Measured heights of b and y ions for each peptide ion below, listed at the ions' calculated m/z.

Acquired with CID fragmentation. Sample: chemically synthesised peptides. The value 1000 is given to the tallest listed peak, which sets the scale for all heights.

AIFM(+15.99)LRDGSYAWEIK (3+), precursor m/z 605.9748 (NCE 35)
• 185.13   20 "b(2)"
• 260.20   20 "y(2)"
• 332.20   10 "b(3)"
• 374.71   30 "b(6)++"
• 389.24   20 "y(3)"
• 405.21   20 "y(6)++"
• 432.23   20 "b(7)++"
• 448.73   10 "y(7)++"
• 460.74   10 "b(8)++"
• 477.24   10 "y(8)++"
• 479.23   20 "b(4)"
• 504.25   50 "b(9)++"
• 534.75   40 "y(9)++"
• 575.32   80 "y(4)"
• 585.78   30 "b(10)++"
• 592.32   40 "b(5)"
• 612.80   20 "y(10)++"
• 621.30   40 "b(11)++"
• 646.36   60 "y(5)"
• 669.35   70 "y(11)++"
• 714.34   40 "b(12)++"
• 742.86   50 "y(12)++"
• 748.42   10 "b(6)"
• 778.86   80 "b(13)++"
• 809.42   60 "y(6)"
• 816.40   1000 "y(13)++"
• 835.41   60 "b(14)++"
• 896.45   10 "y(7)"
• 1007.50   20 "b(9)"
• 1068.50   20 "y(9)"

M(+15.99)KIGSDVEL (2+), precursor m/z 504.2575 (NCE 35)
• 261.14   60 "y(2)"
• 276.14   50 "b(2)"
• 360.21   40 "y(3)"
• 374.19   40 "b(7)++"
• 389.22   60 "b(3)"
• 430.74   50 "y(8)++"
• 438.71   1000 "b(8)++"
• 446.24   20 "b(4)"
• 475.24   20 "y(4)"
• 533.28   20 "b(5)"
• 619.29   30 "y(6)"
• 648.30   30 "b(6)"
• 732.38   50 "y(7)"
• 747.37   250 "b(7)"
• 876.41   140 "b(8)"

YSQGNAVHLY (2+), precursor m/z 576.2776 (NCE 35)
• 182.08   50 "y(1)"
• 251.10   260 "b(2)"
• 295.17   110 "y(2)"
• 379.16   70 "b(3)"
• 387.20   10 "y(7)++"
• 429.20   50 "b(8)++"
• 432.22   770 "y(3)"
• 436.18   90 "b(4)"
• 451.23   770 "y(8)++"
• 485.74   420 "b(9)++"
• 494.75   230 "y(9)++"
• 531.29   500 "y(4)"
• 550.23   170 "b(5)"
• 602.33   310 "y(5)"
• 621.26   70 "b(6)"
• 716.37   220 "y(6)"
• 720.33   210 "b(7)"
• 773.39   1000 "y(7)"
• 857.39   150 "b(8)"
• 901.45   400 "y(8)"
• 970.47   160 "b(9)"
• 988.48   150 "y(9)"

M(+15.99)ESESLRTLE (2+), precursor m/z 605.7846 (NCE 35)
• 261.14   40 "y(2)"
• 277.09   140 "b(2)"
• 362.19   40 "y(3)"
• 364.12   60 "b(3)"
• 424.23   20 "y(7)++"
• 425.19   60 "b(7)++"
• 467.75   60 "y(8)++"
• 475.72   270 "b(8)++"
• 493.16   90 "b(4)"
• 518.29   1000 "y(4)"
• 532.26   380 "b(9)++"
• 580.19   50 "b(5)"
• 631.38   100 "y(5)"
• 693.28   50 "b(6)"
• 718.41   240 "y(6)"
• 847.45   180 "y(7)"
• 849.38   150 "b(7)"
• 934.48   400 "y(8)"
• 950.42   130 "b(8)"
• 1063.51   170 "b(9)"

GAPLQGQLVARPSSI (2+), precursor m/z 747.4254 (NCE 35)
• 339.20   40 "b(4)"
• 403.22   270 "y(4)"
• 467.26   30 "b(5)"
• 524.28   20 "b(6)"
• 546.32   20 "b(11)++"
• 559.32   260 "y(5)"
• 578.33   10 "y(11)++"
• 594.85   10 "b(12)++"
• 630.36   270 "y(6)"
• 634.87   20 "y(12)++"
• 638.36   50 "b(13)++"
• 652.34   20 "b(7)"
• 681.88   130 "b(14)++"
• 683.40   1000 "y(13)++"
• 718.91   30 "y(14)++"
• 729.43   140 "y(7)"
• 765.43   50 "b(8)"
• 842.51   70 "y(8)"
• 864.49   170 "b(9)"
• 935.53   180 "b(10)"
• 970.57   30 "y(9)"
• 1027.59   160 "y(10)"
• 1091.63   590 "b(11)"
• 1155.65   50 "y(11)"

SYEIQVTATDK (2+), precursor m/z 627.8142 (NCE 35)
• 251.10   360 "b(2)"
• 262.14   70 "y(2)"
• 363.19   220 "y(3)"
• 380.15   520 "b(3)"
• 381.70   20 "y(7)++"
• 434.22   490 "y(4)"
• 438.25   20 "y(8)++"
• 493.23   530 "b(4)"
• 502.77   120 "y(9)++"
• 535.27   670 "y(5)"
• 584.30   50 "y(10)++"
• 621.29   30 "b(5)"
• 634.34   290 "y(6)"
• 720.36   400 "b(6)"
• 762.40   1000 "y(7)"
• 821.40   290 "b(7)"
• 875.48   730 "y(8)"
• 892.44   110 "b(8)"
• 993.49   90 "b(9)"
• 1004.53   940 "y(9)"
• 1108.52   70 "b(10)"

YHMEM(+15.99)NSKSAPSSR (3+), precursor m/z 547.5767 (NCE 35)
• 301.13   260 "b(2)"
• 410.22   10 "y(8)++"
• 432.17   50 "b(3)"
• 446.24   90 "y(4)"
• 517.27   50 "y(5)"
• 540.76   50 "y(10)++"
• 598.25   30 "b(10)++"
• 604.30   140 "y(6)"
• 605.28   150 "y(11)++"
• 670.80   1000 "y(12)++"
• 708.25   10 "b(5)"
• 732.40   20 "y(7)"
• 739.33   20 "y(13)++"
• 822.29   10 "b(6)"
• 909.32   30 "b(7)"

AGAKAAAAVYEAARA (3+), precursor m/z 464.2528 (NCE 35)
• 246.16   21 "y(2)"
• 259.14   11 "y(5)++"
• 317.19   116 "y(3)"
• 340.67   295 "y(6)++"
• 356.21   158 "b(9)++"
• 388.23   221 "y(4)"
• 390.21   32 "y(7)++"
• 399.24   11 "b(5)"
• 425.72   11 "y(8)++"
• 437.74   200 "b(10)++"
• 502.26   168 "b(11)++"
• 517.27   200 "y(5)"
• 537.78   126 "b(12)++"
• 541.31   11 "b(7)"
• 573.30   84 "b(13)++"
• 596.33   1000 "y(12)++"
• 612.35   116 "b(8)"
• 651.35   116 "b(14)++"
• 680.34   126 "y(6)"
• 711.41   263 "b(9)"
• 874.48   21 "b(10)"

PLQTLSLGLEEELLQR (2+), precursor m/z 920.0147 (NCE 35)
• 303.18   50 "y(2)"
• 339.20   130 "b(3)"
• 416.26   120 "y(3)"
• 440.25   60 "b(4)"
• 529.35   180 "y(4)"
• 553.33   130 "b(5)"
• 640.37   80 "b(6)"
• 643.85   20 "y(11)++"
• 658.39   150 "y(5)"
• 700.39   20 "y(12)++"
• 750.92   20 "y(13)++"
• 753.45   90 "b(7)"
• 787.43   210 "y(6)"
• 810.47   70 "b(8)"
• 814.95   60 "y(14)++"
• 916.47   10 "y(7)"
• 923.56   10 "b(9)"
• 1029.56   190 "y(8)"
• 1052.60   100 "b(10)"
• 1086.58   1000 "y(9)"
• 1181.64   70 "b(11)"
• 1199.66   260 "y(10)"
• 1286.70   730 "y(11)"
• 1310.68   80 "b(12)"
• 1399.78   120 "y(12)"
• 1423.77   90 "b(13)"
• 1500.83   130 "y(13)"
• 1536.85   70 "b(14)"
• 1628.89   30 "y(14)"
• 1664.91   60 "b(15)"

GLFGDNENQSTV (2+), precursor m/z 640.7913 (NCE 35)
• 219.13   171 "y(2)"
• 306.17   343 "y(3)"
• 318.18   257 "b(3)"
• 375.20   86 "b(4)"
• 434.22   143 "y(4)"
• 490.23   514 "b(5)"
• 548.27   686 "y(5)"
• 604.27   229 "b(6)"
• 677.31   171 "y(6)"
• 733.32   543 "b(7)"
• 791.35   514 "y(7)"
• 847.36   171 "b(8)"
• 906.38   114 "y(8)"
• 963.40   457 "y(9)"
• 975.42   1000 "b(9)"
• 1062.45   400 "b(10)"
• 1110.47   57 "y(10)"
• 1163.50   286 "b(11)"